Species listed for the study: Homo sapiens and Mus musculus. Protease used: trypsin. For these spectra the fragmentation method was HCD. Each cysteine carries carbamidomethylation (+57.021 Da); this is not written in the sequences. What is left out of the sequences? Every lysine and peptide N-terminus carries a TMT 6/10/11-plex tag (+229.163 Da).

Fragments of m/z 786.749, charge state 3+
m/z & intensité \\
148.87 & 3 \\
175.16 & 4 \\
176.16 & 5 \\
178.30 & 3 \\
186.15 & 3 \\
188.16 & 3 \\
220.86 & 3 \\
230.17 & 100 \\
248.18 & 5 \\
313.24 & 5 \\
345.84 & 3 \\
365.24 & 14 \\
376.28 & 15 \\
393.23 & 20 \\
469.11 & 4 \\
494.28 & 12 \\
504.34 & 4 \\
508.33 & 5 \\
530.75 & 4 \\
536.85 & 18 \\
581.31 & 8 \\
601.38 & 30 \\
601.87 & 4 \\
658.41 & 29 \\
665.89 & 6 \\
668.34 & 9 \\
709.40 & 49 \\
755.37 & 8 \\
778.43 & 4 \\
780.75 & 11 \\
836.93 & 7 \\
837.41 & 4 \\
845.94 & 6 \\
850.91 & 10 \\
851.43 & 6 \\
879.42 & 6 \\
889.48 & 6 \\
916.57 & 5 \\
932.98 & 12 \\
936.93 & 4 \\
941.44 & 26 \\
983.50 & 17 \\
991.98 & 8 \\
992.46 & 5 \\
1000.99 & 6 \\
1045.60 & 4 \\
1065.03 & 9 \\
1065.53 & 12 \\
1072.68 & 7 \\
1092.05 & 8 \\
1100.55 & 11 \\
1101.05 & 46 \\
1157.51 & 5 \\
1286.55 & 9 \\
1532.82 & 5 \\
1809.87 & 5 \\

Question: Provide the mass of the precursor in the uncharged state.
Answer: Result 2357.225 Da; calc: (m/z − 1.00728) × 3.

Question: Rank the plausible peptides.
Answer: YTSSSADSEEGKGPQK
Estimated confidence: 99%
Could also be: none close

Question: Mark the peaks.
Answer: [(376.28, "y1"), (504.34, "y2"), (601.38, "y3"), (658.41, "y4"), (508.33, "y5++"), (1072.68, "y6"), (536.85, "y6++"), (665.89, "y8++"), (709.40, "y9++"), (1532.82, "y10"), (845.94, "y12++"), (889.48, "y13++"), (932.98, "y14++"), (983.50, "y15++"), (393.23, "b1"), (494.28, "b2"), (581.31, "b3"), (668.34, "b4"), (755.37, "b5"), (941.44, "b7"), (1157.51, "b9"), (1286.55, "b10"), (850.91, "b12++"), (879.42, "b13++"), (991.98, "b15++"), (365.24, "a1"), (780.75, "parent-H2O+++"), (230.17, "whole tag")]

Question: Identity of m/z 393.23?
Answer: Ion: b1. m/z: 393.23. Corresponds to the first residue (Y), charge 1+.

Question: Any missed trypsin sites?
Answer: Yes, 1: after K12.

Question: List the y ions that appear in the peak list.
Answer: y1, y2, y3, y4, y5, y6, y8, y9, y10, y12, y13, y14 and y15.